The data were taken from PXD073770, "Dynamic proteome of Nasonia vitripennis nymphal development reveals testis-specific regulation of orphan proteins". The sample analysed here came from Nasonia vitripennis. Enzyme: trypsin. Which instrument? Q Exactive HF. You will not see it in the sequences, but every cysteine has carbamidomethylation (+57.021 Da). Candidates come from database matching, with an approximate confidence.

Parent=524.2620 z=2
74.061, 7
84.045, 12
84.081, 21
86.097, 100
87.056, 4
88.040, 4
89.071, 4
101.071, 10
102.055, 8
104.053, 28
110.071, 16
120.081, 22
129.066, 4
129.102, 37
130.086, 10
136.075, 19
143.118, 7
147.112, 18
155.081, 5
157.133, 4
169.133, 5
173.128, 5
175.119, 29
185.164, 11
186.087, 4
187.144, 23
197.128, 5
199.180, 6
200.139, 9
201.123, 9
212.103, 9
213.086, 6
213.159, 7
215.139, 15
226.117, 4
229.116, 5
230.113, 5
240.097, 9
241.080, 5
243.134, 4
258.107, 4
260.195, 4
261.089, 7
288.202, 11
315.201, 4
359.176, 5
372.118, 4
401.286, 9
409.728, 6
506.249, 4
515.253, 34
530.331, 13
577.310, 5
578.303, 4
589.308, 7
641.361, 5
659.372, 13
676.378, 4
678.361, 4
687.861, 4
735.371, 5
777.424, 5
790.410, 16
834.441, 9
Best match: QEMEEILR [99%]
PTMs: none | Error: +2.7 ppm | Bonds covered: 6 of 7 | Source protein: alpha-glucosidase (100120865, A0A7M7G9H4) | Location: 200-207 | Organism: Nasonia vitripennis | Residues the ladder does not order: Q1-E2
Ion assignments: [(175.119, "y1"), (288.202, "y2"), (401.286, "y3"), (530.331, "y4"), (659.372, "y5"), (790.410, "y6"), (258.107, "b2"), (641.361, "y5-18"), (240.097, "b2-18"), (241.080, "b2-17"), (372.118, "b3-17"), (101.071, "a1"), (230.113, "a2"), (515.253, "parent-18^2"), (215.139, "internal EI-28"), (243.134, "internal EI"), (261.089, "internal EM"), (84.045, "imm. E-18"), (86.097, "imm. L/I"), (102.055, "imm. E"), (104.053, "imm. M")]